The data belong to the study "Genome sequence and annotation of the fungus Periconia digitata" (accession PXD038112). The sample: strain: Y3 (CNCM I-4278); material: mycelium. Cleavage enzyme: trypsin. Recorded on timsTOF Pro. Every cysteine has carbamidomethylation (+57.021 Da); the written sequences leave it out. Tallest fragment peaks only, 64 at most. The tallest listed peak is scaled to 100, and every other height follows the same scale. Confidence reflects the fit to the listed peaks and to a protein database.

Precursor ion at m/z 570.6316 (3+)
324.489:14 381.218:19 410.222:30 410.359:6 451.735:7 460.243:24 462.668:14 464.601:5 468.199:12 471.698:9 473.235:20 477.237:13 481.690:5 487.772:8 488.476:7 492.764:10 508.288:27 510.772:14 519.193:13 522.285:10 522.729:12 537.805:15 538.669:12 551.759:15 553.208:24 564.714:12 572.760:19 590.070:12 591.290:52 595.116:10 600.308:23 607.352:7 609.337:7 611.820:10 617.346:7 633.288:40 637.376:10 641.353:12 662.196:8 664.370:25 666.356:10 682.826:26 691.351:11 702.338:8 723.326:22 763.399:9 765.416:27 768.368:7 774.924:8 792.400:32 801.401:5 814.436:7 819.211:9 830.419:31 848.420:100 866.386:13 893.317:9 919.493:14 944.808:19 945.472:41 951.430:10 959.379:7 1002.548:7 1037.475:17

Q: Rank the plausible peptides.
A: TAHVVVGTPGTVMDAVR (prob. 0.99)

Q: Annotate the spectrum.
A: y8 (848.420), y5 (591.290), y9 (945.472), y8-H2O (830.419), b5 (508.288), b8 (765.416), b7 (664.370), y4 (460.243), y9(2+) (473.235), b10 (919.493), b11(2+) (510.772), b6 (607.352)

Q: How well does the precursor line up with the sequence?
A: The computed m/z is 570.6383; the error is therefore -11.7 ppm.

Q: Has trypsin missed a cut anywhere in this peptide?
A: It has none.

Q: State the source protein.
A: RNA helicase (PDIGIT_LOCUS5833, A0A9W4UEF6), residues 222 to 238.

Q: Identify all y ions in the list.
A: y4, y5, y8 and y9.